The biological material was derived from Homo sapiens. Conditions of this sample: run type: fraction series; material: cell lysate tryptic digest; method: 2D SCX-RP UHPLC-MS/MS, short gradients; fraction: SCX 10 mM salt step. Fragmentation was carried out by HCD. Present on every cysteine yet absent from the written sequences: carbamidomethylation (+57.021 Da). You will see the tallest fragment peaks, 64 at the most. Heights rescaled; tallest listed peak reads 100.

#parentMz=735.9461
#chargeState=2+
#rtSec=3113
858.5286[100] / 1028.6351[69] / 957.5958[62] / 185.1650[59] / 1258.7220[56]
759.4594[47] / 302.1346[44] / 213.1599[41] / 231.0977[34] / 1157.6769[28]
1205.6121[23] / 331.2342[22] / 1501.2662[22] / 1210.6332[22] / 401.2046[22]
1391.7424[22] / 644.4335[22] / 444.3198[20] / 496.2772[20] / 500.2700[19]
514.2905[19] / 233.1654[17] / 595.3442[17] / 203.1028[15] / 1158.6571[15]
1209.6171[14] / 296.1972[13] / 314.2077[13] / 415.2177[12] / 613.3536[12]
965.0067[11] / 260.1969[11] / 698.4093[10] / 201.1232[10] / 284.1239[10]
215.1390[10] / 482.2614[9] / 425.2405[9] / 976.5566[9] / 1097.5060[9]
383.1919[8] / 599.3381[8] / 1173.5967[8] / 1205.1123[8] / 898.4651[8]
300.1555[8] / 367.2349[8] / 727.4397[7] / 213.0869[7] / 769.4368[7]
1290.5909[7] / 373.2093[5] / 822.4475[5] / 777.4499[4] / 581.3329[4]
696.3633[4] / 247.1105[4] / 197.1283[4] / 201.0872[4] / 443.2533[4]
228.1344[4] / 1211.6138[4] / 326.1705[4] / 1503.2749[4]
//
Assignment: VLTEAVVDSILAIK
Probability correct: 0.99
Not ruled out: none found
Modifications: none
Precursor error: +4.9 ppm
Explained intensity: 72%
Bond coverage: 10 of 13
From protein: T-complex protein 1 subunit zeta (CCT6A, P40227)
Location: 167-180
Fragment annotation: y2 260.1969; y3 331.2342; y4 444.3198; y6 644.4335; y7 759.4594; y8 858.5286; y9 957.5958; y10 1028.6351; y11 1157.6769; y12 1258.7220; b2 213.1599; b3 314.2077; b4 443.2533; b5 514.2905; b6 613.3536; b3-H2O 296.1972; b4-H2O 425.2405; b5-H2O 496.2772; b6-H2O 595.3442; a2 185.1650; int. LT-H2O 197.1283; int. EA 201.0872; int. SI 201.1232; int. TE-CO 203.1028; int. TE-H2O 213.0869; int. LT 215.1390; int. TE 231.0977; int. TEA-H2O 284.1239; int. EAV 300.1555; int. TEA 302.1346; int. TEAV 401.2046; int. LTEA 415.2177